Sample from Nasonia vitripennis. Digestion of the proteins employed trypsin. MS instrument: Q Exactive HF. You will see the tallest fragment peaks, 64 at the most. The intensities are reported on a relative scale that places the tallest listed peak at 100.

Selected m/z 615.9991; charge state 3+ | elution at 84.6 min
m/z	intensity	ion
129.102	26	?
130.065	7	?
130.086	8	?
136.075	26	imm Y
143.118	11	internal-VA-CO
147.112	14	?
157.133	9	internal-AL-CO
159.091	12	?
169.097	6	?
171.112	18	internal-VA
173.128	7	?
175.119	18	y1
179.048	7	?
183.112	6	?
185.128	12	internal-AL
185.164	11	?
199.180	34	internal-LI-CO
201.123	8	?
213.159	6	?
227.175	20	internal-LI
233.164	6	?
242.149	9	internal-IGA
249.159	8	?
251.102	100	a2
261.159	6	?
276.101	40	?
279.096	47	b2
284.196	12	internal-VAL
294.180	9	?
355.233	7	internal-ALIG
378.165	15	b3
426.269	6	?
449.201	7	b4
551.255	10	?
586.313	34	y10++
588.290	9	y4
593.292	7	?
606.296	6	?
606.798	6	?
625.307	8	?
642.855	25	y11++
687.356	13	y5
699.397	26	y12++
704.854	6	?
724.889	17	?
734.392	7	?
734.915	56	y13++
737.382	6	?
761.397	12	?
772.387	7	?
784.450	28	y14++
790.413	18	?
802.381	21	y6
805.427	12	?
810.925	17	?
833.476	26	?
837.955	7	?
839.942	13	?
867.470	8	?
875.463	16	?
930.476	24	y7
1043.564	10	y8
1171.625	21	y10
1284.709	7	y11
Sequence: DYVALIGAIKDVFHER
P(correct): 0.99
Other candidates: none found
Formula: C85H132N22O24 | Theoretical neutral mass: 1844.9785 Da | Share of listed intensity explained: 61% | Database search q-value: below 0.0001 | From protein: PX domain-containing protein (A0A7M7T7P7) | Taxon: Nasonia vitripennis